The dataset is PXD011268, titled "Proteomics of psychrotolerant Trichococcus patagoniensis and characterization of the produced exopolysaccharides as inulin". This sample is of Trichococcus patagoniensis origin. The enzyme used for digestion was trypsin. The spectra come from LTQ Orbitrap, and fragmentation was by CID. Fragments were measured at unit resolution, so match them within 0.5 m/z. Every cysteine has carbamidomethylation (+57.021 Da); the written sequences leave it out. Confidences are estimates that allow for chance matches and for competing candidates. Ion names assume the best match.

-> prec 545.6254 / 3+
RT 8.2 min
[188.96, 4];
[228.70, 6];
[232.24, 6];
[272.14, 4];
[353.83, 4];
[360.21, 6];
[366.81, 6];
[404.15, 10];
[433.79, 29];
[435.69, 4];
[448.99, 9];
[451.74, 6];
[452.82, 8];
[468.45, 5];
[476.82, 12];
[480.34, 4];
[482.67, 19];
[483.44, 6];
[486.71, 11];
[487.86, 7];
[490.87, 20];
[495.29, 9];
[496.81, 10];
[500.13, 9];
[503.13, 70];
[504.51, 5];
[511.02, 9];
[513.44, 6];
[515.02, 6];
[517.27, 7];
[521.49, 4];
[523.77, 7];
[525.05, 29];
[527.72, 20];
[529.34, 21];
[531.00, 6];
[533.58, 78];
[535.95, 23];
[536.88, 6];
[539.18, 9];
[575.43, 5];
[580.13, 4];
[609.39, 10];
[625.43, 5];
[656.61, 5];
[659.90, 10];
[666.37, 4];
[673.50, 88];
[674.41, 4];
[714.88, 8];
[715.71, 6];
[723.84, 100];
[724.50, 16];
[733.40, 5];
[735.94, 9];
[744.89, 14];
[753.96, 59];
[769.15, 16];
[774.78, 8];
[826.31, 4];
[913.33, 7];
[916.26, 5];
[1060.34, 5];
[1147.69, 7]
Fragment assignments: 360.21 = y3 +GRK | 575.43 = y5 +SK | 433.79 = y8 2+ +GSF | 673.50 = y12 2+ | 723.84 = y13 2+ +T | 774.78 = y14 2+ +T | 188.96 = b2 +ST | 769.15 = b7 | 826.31 = b8 +G | 913.33 = b9 +S | 1060.34 = b10 +F | 531.00 = b10 2+ | 1147.69 = b11 +S | 744.89 = b14 2+ +KGR | 735.94 = b14-H2O 2+
Peptide candidates:
  STTPRPEGSFSKGRK (near certain)
Intensity explained: 33%; Bonds covered: 10 of 14; Taxon: Trichococcus patagoniensis